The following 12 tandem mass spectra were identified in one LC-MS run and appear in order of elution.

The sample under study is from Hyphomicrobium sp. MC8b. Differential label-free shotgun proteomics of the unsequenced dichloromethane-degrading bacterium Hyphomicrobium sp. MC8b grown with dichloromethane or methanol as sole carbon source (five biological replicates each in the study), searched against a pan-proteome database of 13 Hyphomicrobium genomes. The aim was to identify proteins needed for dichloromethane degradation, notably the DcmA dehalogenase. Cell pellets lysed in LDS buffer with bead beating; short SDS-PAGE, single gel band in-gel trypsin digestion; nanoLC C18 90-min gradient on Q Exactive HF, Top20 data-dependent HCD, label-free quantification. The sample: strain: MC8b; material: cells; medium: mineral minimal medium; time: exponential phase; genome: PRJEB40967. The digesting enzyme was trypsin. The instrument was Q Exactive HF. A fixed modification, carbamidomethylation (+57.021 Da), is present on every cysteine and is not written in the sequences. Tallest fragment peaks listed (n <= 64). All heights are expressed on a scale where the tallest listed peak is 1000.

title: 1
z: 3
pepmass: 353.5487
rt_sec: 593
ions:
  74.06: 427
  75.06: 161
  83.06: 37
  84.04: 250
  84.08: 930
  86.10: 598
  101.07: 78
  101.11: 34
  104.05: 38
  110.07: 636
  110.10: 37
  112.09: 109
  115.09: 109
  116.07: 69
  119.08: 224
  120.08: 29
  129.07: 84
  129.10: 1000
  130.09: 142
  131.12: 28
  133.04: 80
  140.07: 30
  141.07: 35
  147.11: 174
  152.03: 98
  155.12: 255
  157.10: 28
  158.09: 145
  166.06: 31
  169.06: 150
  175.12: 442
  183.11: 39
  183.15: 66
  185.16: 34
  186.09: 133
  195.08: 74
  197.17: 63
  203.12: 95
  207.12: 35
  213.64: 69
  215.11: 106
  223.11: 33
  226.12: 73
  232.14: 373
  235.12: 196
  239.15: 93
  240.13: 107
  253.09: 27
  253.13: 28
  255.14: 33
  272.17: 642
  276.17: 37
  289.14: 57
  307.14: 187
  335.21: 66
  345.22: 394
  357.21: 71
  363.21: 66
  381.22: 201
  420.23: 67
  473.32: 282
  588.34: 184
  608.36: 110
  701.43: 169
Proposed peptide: TQKLDKLGR
How sure: 0.99
Modifications: none
Precursor mass error: -0.1 ppm
Measured neutral mass: 1057.624 Da
Order not fixed by the main ion series: T1-K3
Ion assignments: imm K-17 at 84.08 | imm L/I at 86.10 | y1 at 175.12 | a1 at 74.06 | y3 at 345.22 | y2 at 232.14 | y4 at 473.32 | imm Q-17 at 84.04 | y5 at 588.34 | y6 at 701.43 | y1-17 at 158.09 | imm R-17 at 112.09 | y2-17 at 215.11 | imm Q at 101.07 | internal KLD at 357.21 | imm K at 101.11

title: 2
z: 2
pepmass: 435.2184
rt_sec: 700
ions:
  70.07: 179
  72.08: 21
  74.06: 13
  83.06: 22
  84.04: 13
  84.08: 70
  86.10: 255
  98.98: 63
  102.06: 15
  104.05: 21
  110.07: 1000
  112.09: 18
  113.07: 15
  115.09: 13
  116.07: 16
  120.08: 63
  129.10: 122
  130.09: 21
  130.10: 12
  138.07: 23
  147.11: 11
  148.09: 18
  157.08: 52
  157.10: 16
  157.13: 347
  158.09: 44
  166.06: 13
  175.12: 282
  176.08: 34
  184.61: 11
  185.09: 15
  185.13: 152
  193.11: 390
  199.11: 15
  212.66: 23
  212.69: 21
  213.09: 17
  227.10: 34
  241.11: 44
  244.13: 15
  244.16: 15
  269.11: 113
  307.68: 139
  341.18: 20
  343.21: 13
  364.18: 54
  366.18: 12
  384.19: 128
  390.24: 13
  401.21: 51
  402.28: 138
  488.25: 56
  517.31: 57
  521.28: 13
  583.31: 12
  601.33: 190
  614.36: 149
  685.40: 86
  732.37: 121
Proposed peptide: HMLSPER
How sure: 0.99
Modifications: none
Precursor mass error: -0.3 ppm
Measured neutral mass: 868.422 Da
Order not fixed by the main ion series: P5-E6
Ion assignments: imm H at 110.07 | y1 at 175.12 | imm L/I at 86.10 | y5 at 601.33 | imm P at 70.07 | y3-17 at 384.19 | y6 at 732.37 | b2 at 269.11 | y4 at 488.25 | b3-18 at 364.18 | y3 at 401.21 | a2 at 241.11 | y1-17 at 158.09 | internal PE at 227.10 | imm M at 104.05 | imm R-17 at 112.09 | internal SP-28 at 157.10 | internal SP at 185.09 | internal PE-28 at 199.11 | imm E at 102.06 | imm E-18 at 84.04

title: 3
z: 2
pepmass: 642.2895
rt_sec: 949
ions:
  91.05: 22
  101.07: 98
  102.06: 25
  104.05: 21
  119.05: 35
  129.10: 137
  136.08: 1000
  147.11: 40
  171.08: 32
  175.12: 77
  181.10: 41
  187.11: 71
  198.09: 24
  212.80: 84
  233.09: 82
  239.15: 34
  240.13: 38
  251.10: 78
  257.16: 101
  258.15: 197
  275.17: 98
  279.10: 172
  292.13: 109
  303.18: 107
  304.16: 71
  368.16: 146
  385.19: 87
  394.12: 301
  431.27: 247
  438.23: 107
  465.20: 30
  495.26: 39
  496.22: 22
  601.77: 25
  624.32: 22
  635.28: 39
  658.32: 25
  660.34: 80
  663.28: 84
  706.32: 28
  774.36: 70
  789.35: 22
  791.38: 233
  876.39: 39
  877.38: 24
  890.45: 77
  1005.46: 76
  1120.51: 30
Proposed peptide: YDDVMNDQRK
How sure: 0.98
Modifications: none
Precursor mass error: +2.5 ppm
Measured neutral mass: 1282.564 Da
Order not fixed by the main ion series: N6-D7, Q8-R9
Ion assignments: imm Y at 136.08 | b3 at 394.12 | y3 at 431.27 | y6 at 791.38 | b2 at 279.10 | y1-18 at 129.10 | imm Q at 101.07 | y5 at 660.34 | a2 at 251.10 | y7 at 890.45 | y6-17 at 774.36 | y1 at 147.11 | y9 at 1120.51 | imm M at 104.05

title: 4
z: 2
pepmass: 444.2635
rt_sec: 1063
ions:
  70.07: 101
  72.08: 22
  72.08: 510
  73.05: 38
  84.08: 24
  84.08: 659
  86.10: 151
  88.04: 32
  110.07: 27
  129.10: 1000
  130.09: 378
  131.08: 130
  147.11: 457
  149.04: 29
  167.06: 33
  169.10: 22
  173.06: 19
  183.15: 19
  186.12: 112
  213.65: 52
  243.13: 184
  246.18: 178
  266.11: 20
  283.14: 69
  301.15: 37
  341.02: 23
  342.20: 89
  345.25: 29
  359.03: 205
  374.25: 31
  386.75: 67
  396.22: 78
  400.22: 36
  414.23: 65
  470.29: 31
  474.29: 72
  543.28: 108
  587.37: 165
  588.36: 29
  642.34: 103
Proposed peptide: DGKLEVVK
How sure: 0.99
Modifications: none
Precursor mass error: +0.1 ppm
Measured neutral mass: 886.512 Da
Order not fixed by the main ion series: none
Ion assignments: y1-18 at 129.10 | imm K-17 at 84.08 | imm V at 72.08 | y1 at 147.11 | y1-17 at 130.09 | internal LE at 243.13 | y2 at 246.18 | y5 at 587.37 | imm L/I at 86.10 | internal GK at 186.12 | b5 at 543.28 | b6 at 642.34 | internal LEV at 342.20 | b4-18 at 396.22 | y4 at 474.29 | b3-18 at 283.14 | y7^2 at 386.75 | b4 at 414.23 | b3 at 301.15 | a1 at 88.04 | internal KLEV at 470.29 | y3 at 345.25 | b2 at 173.06

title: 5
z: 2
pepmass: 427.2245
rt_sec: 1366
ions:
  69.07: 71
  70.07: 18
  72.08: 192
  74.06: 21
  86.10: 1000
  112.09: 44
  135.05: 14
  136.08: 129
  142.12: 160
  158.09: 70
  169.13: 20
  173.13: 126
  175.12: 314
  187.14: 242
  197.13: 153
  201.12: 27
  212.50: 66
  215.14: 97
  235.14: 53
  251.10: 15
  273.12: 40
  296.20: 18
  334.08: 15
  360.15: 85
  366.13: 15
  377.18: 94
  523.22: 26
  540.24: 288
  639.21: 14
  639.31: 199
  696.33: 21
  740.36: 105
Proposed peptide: ITVYSDR
How sure: 0.99
Modifications: none
Precursor mass error: +0.4 ppm
Measured neutral mass: 852.434 Da
Order not fixed by the main ion series: S5-D6
Ion assignments: imm L/I at 86.10 | y1 at 175.12 | y4 at 540.24 | a2 at 187.14 | y5 at 639.31 | imm V at 72.08 | b2-18 at 197.13 | imm Y at 136.08 | internal TV-28 at 173.13 | y6 at 740.36 | b2 at 215.14 | y3 at 377.18 | y3-17 at 360.15 | y1-17 at 158.09 | imm R-17 at 112.09 | y2-17 at 273.12 | internal TV at 201.12 | y4-17 at 523.22 | imm T at 74.06 | b3-18 at 296.20 | internal YSD at 366.13 | internal YS at 251.10

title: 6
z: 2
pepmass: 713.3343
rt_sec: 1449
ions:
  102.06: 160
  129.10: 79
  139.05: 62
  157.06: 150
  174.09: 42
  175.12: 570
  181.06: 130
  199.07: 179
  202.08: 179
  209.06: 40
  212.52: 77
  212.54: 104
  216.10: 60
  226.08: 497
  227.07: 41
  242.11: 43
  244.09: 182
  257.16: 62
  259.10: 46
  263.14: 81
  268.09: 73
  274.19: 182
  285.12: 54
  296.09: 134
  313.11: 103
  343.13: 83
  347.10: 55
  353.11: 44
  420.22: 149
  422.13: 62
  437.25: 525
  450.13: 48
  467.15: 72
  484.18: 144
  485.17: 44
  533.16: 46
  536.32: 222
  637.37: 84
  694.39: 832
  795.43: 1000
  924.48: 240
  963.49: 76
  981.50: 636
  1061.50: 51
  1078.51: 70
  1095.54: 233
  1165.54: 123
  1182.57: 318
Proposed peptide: ENSNGETGTVYVR
How sure: 0.99
Modifications: none
Precursor mass error: +0.6 ppm
Measured neutral mass: 1424.654 Da
Order not fixed by the main ion series: E1-N2
Ion assignments: y7 at 795.43 | y6 at 694.39 | y9 at 981.50 | y1 at 175.12 | y3 at 437.25 | b2-18 at 226.08 | y11 at 1182.57 | y8 at 924.48 | y10 at 1095.54 | y4 at 536.32 | b2 at 244.09 | y2 at 274.19 | internal NS at 202.08 | a1 at 102.06 | y3-17 at 420.22 | b5-18 at 484.18 | y11-17 at 1165.54 | b3-18 at 313.11 | y5 at 637.37 | internal VY at 263.14 | y9-18 at 963.49 | y10-17 at 1078.51 | y2-17 at 257.16 | a2 at 216.10 | internal SNG at 259.10 | internal NS-28 at 174.09 | b2-17 at 227.07

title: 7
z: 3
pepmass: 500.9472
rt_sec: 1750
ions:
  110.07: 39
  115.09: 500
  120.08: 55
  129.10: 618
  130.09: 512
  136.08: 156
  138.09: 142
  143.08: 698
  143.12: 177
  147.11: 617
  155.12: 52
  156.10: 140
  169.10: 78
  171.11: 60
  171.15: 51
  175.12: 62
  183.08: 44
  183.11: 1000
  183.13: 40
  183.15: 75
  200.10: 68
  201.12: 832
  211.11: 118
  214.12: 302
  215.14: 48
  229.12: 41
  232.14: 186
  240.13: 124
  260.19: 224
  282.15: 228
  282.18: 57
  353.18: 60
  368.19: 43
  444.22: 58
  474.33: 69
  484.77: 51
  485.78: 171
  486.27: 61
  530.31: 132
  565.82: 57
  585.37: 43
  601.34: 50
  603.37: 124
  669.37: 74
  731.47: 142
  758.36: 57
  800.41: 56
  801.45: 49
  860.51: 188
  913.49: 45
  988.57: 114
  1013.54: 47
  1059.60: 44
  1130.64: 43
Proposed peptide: EVAAAAQEKETLIK
How sure: 0.99
Modifications: none
Precursor mass error: +0.2 ppm
Measured neutral mass: 1499.820 Da
Order not fixed by the main ion series: E1-V2, T11-L12
Ion assignments: a2 at 201.12 | internal AA at 143.08 | y1-18 at 129.10 | y1 at 147.11 | y1-17 at 130.09 | internal AA-28 at 115.09 | internal AAA at 214.12 | b3-18 at 282.15 | y2 at 260.19 | y7 at 860.51 | internal VA-28 at 143.12 | y8-18^2 at 485.78 | y6 at 731.47 | y9^2 at 530.31 | y5 at 603.37 | b2-18 at 211.11 | y8 at 988.57 | y4 at 474.33 | internal AQ at 200.10 | y8-17^2 at 486.27 | internal VA at 171.11 | b4-18 at 353.18 | y10^2 at 565.82 | y11^2 at 601.34 | internal TL at 215.14 | y9 at 1059.60 | y5-18 at 585.37 | y10 at 1130.64 | b2 at 229.12

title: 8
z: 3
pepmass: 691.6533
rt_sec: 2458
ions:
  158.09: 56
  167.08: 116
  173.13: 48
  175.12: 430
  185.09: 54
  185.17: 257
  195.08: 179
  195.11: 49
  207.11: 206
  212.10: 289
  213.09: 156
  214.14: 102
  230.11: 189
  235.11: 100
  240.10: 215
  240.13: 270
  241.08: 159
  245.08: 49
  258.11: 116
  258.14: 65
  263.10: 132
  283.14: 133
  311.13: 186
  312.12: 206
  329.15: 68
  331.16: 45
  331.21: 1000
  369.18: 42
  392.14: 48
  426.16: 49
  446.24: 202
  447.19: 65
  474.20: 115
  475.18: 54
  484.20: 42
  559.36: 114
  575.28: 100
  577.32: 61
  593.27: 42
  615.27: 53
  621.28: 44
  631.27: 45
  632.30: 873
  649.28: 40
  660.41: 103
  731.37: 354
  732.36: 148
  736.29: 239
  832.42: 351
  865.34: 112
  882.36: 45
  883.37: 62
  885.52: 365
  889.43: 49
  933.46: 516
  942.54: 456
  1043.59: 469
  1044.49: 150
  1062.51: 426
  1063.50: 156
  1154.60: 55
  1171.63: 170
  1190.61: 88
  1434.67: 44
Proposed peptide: QEAYFDEKETTVGEDGVR
How sure: 0.99
Modifications: none
Precursor mass error: +2.2 ppm
Measured neutral mass: 2071.938 Da
Order not fixed by the main ion series: Q1-E2, Y4-F5, D6-E7, E14-D15, G16-V17
Ion assignments: y3 at 331.21 | y6 at 632.30 | y9 at 933.46 | y1 at 175.12 | y10 at 1062.51 | y7 at 731.37 | y8 at 832.42 | internal EK-18 at 240.13 | b6-18 at 736.29 | b2-18 at 240.10 | b3-17 at 312.12 | internal AY-28 at 207.11 | a2 at 230.11 | b3-18 at 311.13 | b2-17 at 241.08 | internal FD at 263.10 | b2 at 258.11 | b4-18 at 474.20 | b7-18 at 865.34 | y5 at 575.28 | internal AY at 235.11 | y11 at 1190.61 | b3 at 329.15 | internal EK at 258.14 | y1-17 at 158.09 | b4-17 at 475.18 | y6-17 at 615.27 | internal DE at 245.08 | internal YFD at 426.16 | internal FDE at 392.14 | y13 at 1434.67 | b10^2 at 621.28

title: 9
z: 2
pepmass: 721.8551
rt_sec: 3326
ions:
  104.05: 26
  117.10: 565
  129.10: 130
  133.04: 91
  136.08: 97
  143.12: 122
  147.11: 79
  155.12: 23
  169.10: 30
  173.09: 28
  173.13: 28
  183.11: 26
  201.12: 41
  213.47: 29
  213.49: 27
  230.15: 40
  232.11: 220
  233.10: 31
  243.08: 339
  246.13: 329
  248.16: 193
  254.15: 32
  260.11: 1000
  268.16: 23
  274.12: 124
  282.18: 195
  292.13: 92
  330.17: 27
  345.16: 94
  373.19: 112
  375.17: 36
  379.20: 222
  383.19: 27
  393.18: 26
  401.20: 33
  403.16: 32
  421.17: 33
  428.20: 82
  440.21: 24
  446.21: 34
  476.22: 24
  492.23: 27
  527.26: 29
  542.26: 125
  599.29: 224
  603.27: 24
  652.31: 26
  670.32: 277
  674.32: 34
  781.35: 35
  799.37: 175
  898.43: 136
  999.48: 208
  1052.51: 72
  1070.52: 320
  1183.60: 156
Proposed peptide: VCIATVESGFMTK
How sure: 0.99
Modifications: only the fixed ones
Precursor mass error: +0.8 ppm
Measured neutral mass: 1441.696 Da
Order not fixed by the main ion series: V1-C2, S8-F10
Ion assignments: b2 at 260.11 | internal CI-28 at 246.13 | y10 at 1070.52 | y6 at 670.32 | y3 at 379.20 | a2 at 232.11 | y9 at 999.48 | y2 at 248.16 | y7 at 799.37 | y11 at 1183.60 | y8 at 898.43 | y1-18 at 129.10 | internal CI at 274.12 | b3 at 373.19 | internal CIA at 345.16 | internal SGF at 292.13 | imm C(cam) at 133.04 | y1 at 147.11 | y10-18 at 1052.51 | internal TV at 201.12 | y2-18 at 230.15 | y7-18 at 781.35 | internal CIAT at 446.21 | internal ATVE at 401.20 | internal ESGF at 421.17 | internal MT at 233.10 | b5-18 at 527.26 | internal AT at 173.09 | internal TV-28 at 173.13 | internal TVE at 330.17 | imm M at 104.05 | internal TV-18 at 183.11 | y6-18 at 652.31

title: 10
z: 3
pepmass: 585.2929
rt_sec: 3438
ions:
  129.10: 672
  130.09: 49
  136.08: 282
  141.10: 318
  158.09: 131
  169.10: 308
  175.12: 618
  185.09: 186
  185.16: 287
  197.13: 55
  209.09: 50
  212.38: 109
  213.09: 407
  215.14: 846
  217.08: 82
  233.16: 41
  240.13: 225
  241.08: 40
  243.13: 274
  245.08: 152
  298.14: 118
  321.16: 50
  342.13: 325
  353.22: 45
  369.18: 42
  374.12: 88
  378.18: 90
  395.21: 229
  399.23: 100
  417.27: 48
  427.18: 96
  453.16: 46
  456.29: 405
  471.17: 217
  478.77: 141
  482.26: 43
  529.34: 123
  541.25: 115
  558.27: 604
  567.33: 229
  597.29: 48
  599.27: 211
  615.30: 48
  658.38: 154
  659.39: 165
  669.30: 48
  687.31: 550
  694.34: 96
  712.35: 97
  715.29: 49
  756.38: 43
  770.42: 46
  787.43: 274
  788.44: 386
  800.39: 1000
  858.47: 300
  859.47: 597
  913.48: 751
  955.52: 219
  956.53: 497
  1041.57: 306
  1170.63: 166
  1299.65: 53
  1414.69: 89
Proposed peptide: LEPDEEKILEYGYR
How sure: 0.99
Modifications: none
Precursor mass error: -0.1 ppm
Measured neutral mass: 1752.857 Da
Order not fixed by the main ion series: L1-E2, G12-Y13
Ion assignments: y6 at 800.39 | a2 at 215.14 | y7 at 913.48 | y1 at 175.12 | y4 at 558.27 | y5 at 687.31 | internal PD at 213.09 | internal EPD at 342.13 | y8 at 1041.57 | imm Y at 136.08 | b2 at 243.13 | y3 at 395.21 | internal EPDE at 471.17 | internal PDEEK at 599.27 | internal PD-28 at 185.09 | y9 at 1170.63 | internal DE at 245.08 | y1-17 at 158.09 | y4-17 at 541.25 | internal PDEEKI at 712.35 | y3-17 at 378.18 | y11 at 1414.69 | internal DEE at 374.12 | internal DE-28 at 217.08 | y10 at 1299.65 | y2-17 at 321.16 | y5-18 at 669.30 | y12^2 at 756.38

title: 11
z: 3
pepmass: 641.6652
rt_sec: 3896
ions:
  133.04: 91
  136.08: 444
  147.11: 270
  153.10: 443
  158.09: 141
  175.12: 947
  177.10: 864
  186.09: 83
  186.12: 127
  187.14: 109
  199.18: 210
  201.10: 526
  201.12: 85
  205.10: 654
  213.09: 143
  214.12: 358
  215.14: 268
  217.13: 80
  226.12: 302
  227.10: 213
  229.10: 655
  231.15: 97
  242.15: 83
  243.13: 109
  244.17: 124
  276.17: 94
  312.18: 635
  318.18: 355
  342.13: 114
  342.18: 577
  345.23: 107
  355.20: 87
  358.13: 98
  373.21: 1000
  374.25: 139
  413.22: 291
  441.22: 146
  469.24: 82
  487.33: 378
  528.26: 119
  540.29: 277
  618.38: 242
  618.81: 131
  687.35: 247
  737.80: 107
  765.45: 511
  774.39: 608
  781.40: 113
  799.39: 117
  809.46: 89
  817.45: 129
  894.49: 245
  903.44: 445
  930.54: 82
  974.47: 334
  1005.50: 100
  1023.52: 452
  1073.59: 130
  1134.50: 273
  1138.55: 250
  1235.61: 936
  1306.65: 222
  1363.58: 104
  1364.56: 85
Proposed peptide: KFPMLAPDEEFMLAKR
How sure: 0.99
Modifications: none
Precursor mass error: -2.9 ppm
Measured neutral mass: 1921.974 Da
Order not fixed by the main ion series: K1-F2, P3-L5, A14-K15
Ion assignments: y1 at 175.12 | y10 at 1235.61 | internal PML at 342.18 | y6 at 765.45 | y8 at 1023.52 | y4 at 487.33 | internal PMLA at 413.22 | y9 at 1138.55 | y7 at 894.49 | y5 at 618.38 | y11 at 1306.65 | y1-17 at 158.09 | y3 at 374.25 | y4^2 at 244.17 | a3 at 345.23 | y8-18 at 1005.50 | b2 at 276.17

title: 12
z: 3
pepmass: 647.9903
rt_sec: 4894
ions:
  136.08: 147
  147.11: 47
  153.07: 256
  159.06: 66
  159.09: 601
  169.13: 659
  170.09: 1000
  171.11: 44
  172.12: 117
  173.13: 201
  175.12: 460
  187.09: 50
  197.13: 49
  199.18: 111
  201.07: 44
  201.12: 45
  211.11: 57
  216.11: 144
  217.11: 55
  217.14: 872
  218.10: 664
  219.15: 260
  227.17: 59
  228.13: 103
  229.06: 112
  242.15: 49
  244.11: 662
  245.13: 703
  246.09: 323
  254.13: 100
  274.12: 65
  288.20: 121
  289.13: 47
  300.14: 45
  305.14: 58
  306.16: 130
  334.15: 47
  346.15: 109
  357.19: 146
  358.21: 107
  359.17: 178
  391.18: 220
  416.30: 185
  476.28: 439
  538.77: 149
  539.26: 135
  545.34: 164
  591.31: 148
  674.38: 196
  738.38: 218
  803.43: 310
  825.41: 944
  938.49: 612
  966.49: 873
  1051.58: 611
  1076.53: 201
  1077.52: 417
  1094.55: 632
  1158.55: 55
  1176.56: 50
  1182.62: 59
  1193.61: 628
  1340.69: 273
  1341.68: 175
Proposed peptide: NMIGWFVQYEEEKLR
How sure: 0.99
Modifications: none
Precursor mass error: +1.9 ppm
Measured neutral mass: 1940.949 Da
Order not fixed by the main ion series: N1-M2, G4-W5
Ion assignments: y7 at 966.49 | a2 at 218.10 | internal GW at 244.11 | y8 at 1094.55 | y9 at 1193.61 | imm W at 159.09 | y1 at 175.12 | y8-17 at 1077.52 | b2 at 246.09 | y6 at 803.43 | y10 at 1340.69 | internal GWF at 391.18 | y8-18 at 1076.53 | y5 at 674.38 | y3 at 416.30 | b3 at 359.17 | y4 at 545.34 | y8-18^2 at 538.77 | imm Y at 136.08 | internal IGW at 357.19 | internal GW-28 at 216.11 | y8-17^2 at 539.26 | internal WF-28 at 306.16 | y2 at 288.20 | b2-17 at 229.06 | internal VQ at 228.13 | internal WF at 334.15 | internal IG at 171.11
Further peaks fit a co-eluting peptide: LMLLSFDSTLR (2+), giving b2 at 245.13 | b3 at 358.21 | y4 at 476.28 | y5 at 591.31 | y6 at 738.38 | y7 at 825.41 | y8 at 938.49 | y9 at 1051.58 | y10 at 1182.62